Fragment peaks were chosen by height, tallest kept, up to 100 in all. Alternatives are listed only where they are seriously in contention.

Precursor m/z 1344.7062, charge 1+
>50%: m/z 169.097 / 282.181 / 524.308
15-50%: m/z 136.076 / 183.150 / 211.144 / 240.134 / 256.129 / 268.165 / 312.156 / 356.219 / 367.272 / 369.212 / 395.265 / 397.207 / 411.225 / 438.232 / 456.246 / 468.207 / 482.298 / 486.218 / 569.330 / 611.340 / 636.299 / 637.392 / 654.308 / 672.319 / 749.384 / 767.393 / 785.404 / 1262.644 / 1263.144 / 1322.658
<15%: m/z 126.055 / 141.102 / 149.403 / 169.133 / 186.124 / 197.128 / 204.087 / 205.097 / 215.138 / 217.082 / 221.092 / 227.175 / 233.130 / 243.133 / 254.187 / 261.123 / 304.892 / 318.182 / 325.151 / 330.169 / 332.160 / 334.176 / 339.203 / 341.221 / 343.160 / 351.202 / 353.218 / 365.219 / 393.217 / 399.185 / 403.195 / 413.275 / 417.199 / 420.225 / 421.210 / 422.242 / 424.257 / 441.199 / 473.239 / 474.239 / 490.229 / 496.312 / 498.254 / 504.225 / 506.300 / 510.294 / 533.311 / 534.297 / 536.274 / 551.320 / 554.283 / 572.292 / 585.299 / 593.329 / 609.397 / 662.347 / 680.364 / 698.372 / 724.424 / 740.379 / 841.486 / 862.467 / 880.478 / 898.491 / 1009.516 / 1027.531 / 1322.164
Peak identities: y1 (205.097) | b2 (217.082) | y2 (318.182) | b3 (330.169) | b4 (417.199) | b5 (504.225) | b7-H2O (654.308) | b7 (672.319) | b8-H2O (767.393) | b8 (785.404) | y7 (841.486) | b9-H2O (880.478) | b9 (898.491) | b10-H2O (1009.516) | b10 (1027.531)
Suggested sequence: DTLSSPALIELW - probable
Formula: C62H97N13O20; Monoisotopic mass: 1343.6973 Da; Mass error: +1.2 ppm; From protein: Uncharacterized protein (HERILL_LOCUS3992, A0A7R8YPL2); Organism: Hermetia illucens; Residues the ladder does not order: D1-T2, P6-A7

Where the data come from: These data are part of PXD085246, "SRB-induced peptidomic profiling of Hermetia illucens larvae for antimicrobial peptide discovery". Species sampled: Hermetia illucens. The study looks for antimicrobial peptides that black soldier fly larvae make when challenged with the sulfate-reducing bacterium Desulfovibrio vulgaris. Fifth-instar larvae injected with D. vulgaris were compared with untreated control larvae by peptidomics, and upregulated peptides were screened as antimicrobial candidates. Sample conditions: material: whole larvae; time: fifth-instar larvae, 24 h after challenge; treatment: untreated control; extract: 8 M urea lysate, ultrafiltration filtrate (peptides). The peptides were measured without protease digestion. Acquisition: HCD on Q Exactive HF-X.